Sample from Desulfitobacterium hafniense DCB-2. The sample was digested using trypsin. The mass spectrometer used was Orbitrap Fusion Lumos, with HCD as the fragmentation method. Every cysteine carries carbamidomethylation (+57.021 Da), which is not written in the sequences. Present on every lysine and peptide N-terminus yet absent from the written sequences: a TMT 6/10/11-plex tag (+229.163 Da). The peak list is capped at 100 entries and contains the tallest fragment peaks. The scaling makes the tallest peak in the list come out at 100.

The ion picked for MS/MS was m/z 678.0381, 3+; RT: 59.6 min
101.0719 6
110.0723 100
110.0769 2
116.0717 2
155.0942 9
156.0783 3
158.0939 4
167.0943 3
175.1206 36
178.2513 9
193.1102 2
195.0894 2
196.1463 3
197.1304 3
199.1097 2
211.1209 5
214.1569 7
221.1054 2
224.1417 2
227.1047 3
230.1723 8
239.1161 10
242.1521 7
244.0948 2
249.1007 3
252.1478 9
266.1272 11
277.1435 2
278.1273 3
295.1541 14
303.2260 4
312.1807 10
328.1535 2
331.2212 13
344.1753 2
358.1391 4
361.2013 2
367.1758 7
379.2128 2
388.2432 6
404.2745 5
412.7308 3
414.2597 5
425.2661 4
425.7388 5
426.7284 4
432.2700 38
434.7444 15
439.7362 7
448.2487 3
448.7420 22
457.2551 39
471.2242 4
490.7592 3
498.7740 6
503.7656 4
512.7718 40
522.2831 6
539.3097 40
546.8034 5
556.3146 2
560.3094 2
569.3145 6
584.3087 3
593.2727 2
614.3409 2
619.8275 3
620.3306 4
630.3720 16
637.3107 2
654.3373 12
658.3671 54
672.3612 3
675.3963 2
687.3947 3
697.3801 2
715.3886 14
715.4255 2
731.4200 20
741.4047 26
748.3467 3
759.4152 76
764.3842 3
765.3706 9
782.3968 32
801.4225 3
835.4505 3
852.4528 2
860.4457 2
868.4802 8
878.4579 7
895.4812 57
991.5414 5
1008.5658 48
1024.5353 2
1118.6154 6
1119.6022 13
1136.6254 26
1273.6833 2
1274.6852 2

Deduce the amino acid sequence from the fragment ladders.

The precursor m/z of 678.0381 at charge 3+ translates to a neutral mass of 2031.092 Da.

The y series goes from the C-terminus, and its starting value is water plus a proton (19.018):
y1 175.1206: +156.1028 = R
y2 312.1807: +137.0601 = H
y3 425.2661: +113.0854 = L/I
y4 539.3097: +114.0436 = N
y5 654.3373: +115.0276 = D
y6 782.3968: +128.0595 = Q
y7 895.4812: +113.0844 = L/I
y8 1008.5658: +113.0846 = L/I
y9 1136.6254: +128.0596 = Q
y10 1273.6833: +137.0579 = H
The whole peptide (MH+) lies 758.42 above the last y ion, matching a stretch of undetermined residues

The b series is read from the N-terminus and starts from a proton (1.007):
b1 331.2212: +330.2139 = T with the terminal +229.16
b2 432.2700: +101.0488 = T
b4 658.3671: +226.0971 = a mass that would fit E + P
b5 759.4152: +101.0481 = T
b7 1024.5353: +265.1201 = a mass that would fit H + Q

So far the sequence reads TT<gap 226.0971>THQLLQDNLHR, with masses in place of the unread parts. L stands for leucine or isoleucine, which have the same mass.

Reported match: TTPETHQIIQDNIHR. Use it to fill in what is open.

The gap of 226.0971 is PE, calculated 226.095.
The peptide's calculated mass is 2031.070 Da.

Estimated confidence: very high
Peaks accounted for:
175.1206 → y1
312.1807 → y2
425.2661 → y3
539.3097 → y4
654.3373 → y5
782.3968 → y6
895.4812 → y7
448.2487 → y7^2
1008.5658 → y8
1136.6254 → y9
1273.6833 → y10
331.2212 → b1
432.2700 → b2
658.3671 → b4
759.4152 → b5
448.7420 → b6^2
1024.5353 → b7
512.7718 → b7^2
569.3145 → b8^2
158.0939 → y1-NH3
295.1541 → y2-NH3
522.2831 → y4-NH3
637.3107 → y5-NH3
764.3842 → y6-H2O
765.3706 → y6-NH3
991.5414 → y8-NH3
1118.6154 → y9-H2O
414.2597 → b2-H2O
741.4047 → b5-H2O
878.4579 → b6-H2O
439.7362 → b6-H2O^2
503.7656 → b7-H2O^2
1119.6022 → b8-H2O
560.3094 → b8-H2O^2
852.4528 → b13-NH3^2
303.2260 → a1
404.2745 → a2
630.3720 → a4
731.4200 → a5
672.3612 → p-NH3^3
199.1097 → internal TP
211.1209 → internal TH-CO
214.1569 → internal QI-CO
221.1054 → internal TH-H2O
227.1047 → internal PE
239.1161 → internal TH
242.1521 → internal QI
244.0948 → internal QD
266.1272 → internal HQ
328.1535 → internal TPE
358.1391 → internal QDN
367.1758 → internal THQ
379.2128 → internal HQI
471.2242 → internal IQDN
593.2727 → internal PETHQ
101.0719 → immonium Q
110.0723 → immonium H
230.1723 → tag ion
1274.6852 → y10 13C